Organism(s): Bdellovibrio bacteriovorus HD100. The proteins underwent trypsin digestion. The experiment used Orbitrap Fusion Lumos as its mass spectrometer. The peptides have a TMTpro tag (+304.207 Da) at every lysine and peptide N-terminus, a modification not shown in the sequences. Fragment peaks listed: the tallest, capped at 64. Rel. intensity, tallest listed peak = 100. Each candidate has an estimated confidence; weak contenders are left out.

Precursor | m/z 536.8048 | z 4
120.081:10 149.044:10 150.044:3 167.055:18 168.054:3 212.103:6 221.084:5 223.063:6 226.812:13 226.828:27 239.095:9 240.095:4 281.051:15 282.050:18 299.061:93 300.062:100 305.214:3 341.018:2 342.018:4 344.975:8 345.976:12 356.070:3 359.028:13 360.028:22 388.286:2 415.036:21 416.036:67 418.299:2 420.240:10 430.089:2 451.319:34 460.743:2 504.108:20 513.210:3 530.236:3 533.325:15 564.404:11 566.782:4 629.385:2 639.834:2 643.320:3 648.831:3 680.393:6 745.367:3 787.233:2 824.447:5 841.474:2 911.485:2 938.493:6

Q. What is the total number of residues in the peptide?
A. The peptide is 14 residues long.

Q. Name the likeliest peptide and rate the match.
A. DLFSGNPNFGNLLK - secure

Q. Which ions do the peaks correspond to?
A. 451.319 is y1 | 564.404 is y2 | 420.240 is b1 | 533.325 is b2 | 680.393 is b3 | 824.447 is b5 | 938.493 is b6 | 120.081 is imm. F | 305.214 is cleaved tag

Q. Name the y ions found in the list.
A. y1 and y2.

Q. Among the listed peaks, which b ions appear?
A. b1, b2, b3, b5 and b6.

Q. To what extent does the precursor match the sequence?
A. Calc. m/z 536.8053, error -1.0 ppm.

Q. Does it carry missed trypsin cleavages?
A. Missed sites: 0.